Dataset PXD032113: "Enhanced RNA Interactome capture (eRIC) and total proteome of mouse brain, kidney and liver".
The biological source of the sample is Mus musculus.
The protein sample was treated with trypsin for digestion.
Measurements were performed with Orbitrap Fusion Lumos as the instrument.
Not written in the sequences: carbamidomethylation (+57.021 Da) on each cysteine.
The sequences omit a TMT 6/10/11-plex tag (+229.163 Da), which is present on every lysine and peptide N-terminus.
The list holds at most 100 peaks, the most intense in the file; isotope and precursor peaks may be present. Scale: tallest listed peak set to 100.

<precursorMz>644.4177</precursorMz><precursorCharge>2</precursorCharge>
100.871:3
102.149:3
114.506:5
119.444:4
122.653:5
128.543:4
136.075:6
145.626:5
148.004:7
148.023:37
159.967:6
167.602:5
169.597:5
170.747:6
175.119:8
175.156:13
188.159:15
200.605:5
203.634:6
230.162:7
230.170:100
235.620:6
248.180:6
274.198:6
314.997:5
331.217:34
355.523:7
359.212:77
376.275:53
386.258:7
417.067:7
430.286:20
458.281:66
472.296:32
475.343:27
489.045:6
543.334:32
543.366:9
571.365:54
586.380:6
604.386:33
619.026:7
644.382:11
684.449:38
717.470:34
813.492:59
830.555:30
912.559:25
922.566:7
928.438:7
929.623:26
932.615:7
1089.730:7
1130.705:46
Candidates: {"EVLLEVK": "secure, 99%"}
PTMs: only the fixed ones
Formula: C54[13C]8H108N10[15N]2O16
Theoretical neutral mass: 1286.8215 Da
Precursor error: -0.5 ppm
Explained intensity: 65%
Bond coverage: 6 of 6
Annotated peaks:
376.28 y_1 +K
475.34 y_2 +V
604.39 y_3 +E
717.47 y_4 +L
830.56 y_5 +L
929.62 y_6 +V
359.21 b_1 +E
458.28 b_2 +V
571.37 b_3 +L
684.45 b_4 +L
813.49 b_5 +E
912.56 b_6 +V
586.38 y_3-H2O
331.22 a_1
430.29 a_2
543.37 a_3
230.17 whole tag